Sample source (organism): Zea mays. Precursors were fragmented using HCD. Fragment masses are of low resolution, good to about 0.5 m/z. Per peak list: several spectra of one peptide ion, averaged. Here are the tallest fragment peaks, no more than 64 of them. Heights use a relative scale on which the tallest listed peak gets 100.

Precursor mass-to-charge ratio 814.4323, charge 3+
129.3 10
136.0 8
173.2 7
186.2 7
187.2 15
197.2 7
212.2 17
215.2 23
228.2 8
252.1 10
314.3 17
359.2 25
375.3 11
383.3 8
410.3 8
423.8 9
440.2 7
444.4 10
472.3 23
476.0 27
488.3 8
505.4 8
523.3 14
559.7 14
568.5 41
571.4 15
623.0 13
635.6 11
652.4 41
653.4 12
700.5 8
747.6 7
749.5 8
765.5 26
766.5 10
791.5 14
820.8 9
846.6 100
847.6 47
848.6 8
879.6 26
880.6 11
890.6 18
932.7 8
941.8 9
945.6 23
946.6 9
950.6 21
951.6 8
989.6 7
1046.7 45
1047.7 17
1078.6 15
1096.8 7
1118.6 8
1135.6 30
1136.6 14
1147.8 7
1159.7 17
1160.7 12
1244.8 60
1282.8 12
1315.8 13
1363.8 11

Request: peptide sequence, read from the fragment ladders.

The 3+ precursor ion, m/z 814.4323, has neutral mass 2440.275 Da.

With water plus a proton (19.018) as the starting point, the y ladder from the C-terminus reads:
y ion 375.3: +356.3 = a gap that this step does not resolve
y ion 488.3: +113.0 = L/I
y ion 635.6: +147.3 = F
y ion 749.5: +113.9 = N
y ion 846.6: +97.1 = P
y ion 945.6: +99.0 = V
y ion 1046.7: +101.1 = T
y ion 1159.7: +113.0 = L/I
y ion 1363.8: +204.1 = a gap consistent with C + T, or F + G, or G + M(+15.99)
From the last y ion to the whole peptide (MH+): 1077.5 = a gap that this step does not resolve

Start at 1.007 (a proton) and follow the b series from the N-terminus:
b2 252.1: +251.1 = a gap consistent with H + N
b4 410.3: +158.2 = a gap consistent with A + S, or G + T
b5 523.3: +113.0 = L/I
b6 652.4: +129.1 = E
b7 765.5: +113.1 = L/I
b8 879.6: +114.1 = N
b9 950.6: +71.0 = A
b10 1078.6: +128.0 = K/Q
b11 1135.6: +57.0 = G
b12 1282.8: +147.2 = F

Sequence with mass gaps: {251.1}{158.2}LELNA(K/Q)GFLTVPNFL{356.3}. Read L as L or I.

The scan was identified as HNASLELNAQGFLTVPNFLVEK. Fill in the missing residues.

- HN: calculated 251.102, observed 251.1
- AS: calculated 158.069, observed 158.2
- VEK: calculated 356.206, observed 356.3
Whole peptide: calculated 2440.275 Da, measured 2440.275.

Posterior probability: 0.99
Fragment ions: 129.3 (y1-H2O); 252.1 (b2); 375.3 (y3); 383.3 (b7++); 410.3 (b4); 423.8 (y7++); 440.2 (b8++); 476.0 (b9++); 488.3 (y4); 505.4 (b5-H2O); 523.3 (b5); 568.5 (b11++); 635.6 (y5); 652.4 (b6); 653.4 (b6 isotope); 747.6 (b7-H2O); 749.5 (y6); 765.5 (b7); 766.5 (b7 isotope); 846.6 (y7); 847.6 (y7 isotope); 879.6 (b8); 880.6 (b8 isotope); 932.7 (b9-H2O); 945.6 (y8); 946.6 (y8 isotope); 950.6 (b9); 951.6 (b9 isotope); 1046.7 (y9); 1047.7 (y9 isotope); 1078.6 (b10); 1135.6 (b11); 1136.6 (b11 isotope); 1159.7 (y10); 1160.7 (y10 isotope); 1282.8 (b12); 1363.8 (y12)